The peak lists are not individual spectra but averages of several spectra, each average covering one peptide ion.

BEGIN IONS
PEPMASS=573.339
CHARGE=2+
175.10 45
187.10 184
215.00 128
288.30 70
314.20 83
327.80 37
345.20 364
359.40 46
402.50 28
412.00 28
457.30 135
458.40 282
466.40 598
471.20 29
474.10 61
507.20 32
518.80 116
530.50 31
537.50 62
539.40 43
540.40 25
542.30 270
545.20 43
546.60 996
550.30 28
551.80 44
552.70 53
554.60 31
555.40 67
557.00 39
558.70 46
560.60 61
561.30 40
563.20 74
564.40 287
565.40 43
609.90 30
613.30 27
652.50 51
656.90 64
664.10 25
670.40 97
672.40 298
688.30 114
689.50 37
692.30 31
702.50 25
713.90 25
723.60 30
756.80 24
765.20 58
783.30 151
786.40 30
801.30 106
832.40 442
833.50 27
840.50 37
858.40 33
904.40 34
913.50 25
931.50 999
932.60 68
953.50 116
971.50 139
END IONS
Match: TIVC(+57.02)TIIGLR
Probability correct: 99%
Modified residues: carbamidomethylation on C4; Share of listed intensity explained: 61%; Bonds covered: 7 of 9; Source protein: UPF0047 protein C4A8.02c (SPAC4A8.02c, O14155); Order not fixed by the main ion series: T1-I2, T5-I6
Peak assignments: 175.10 is y1 | 187.10 is a2 | 215.00 is b2 | 288.30 is y2 | 314.20 is b3 | 345.20 is y3 | 457.30 is y8-H2O++ | 458.40 is y4 | 466.40 is y8++ | 564.40 is precursor-H2O++ | 670.40 is b6-H2O | 672.40 is y6 | 688.30 is b6 | 801.30 is b7 | 832.40 is y7 | 833.50 is y7 13C | 840.50 is b8-H2O | 858.40 is b8 | 913.50 is y8-H2O | 931.50 is y8 | 932.60 is y8 13C | 953.50 is b9-H2O | 971.50 is b9

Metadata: The sample comes from Schizosaccharomyces pombe. Acquired with CID fragmentation. Low-resolution MS/MS; allow 0.5 m/z on fragment masses.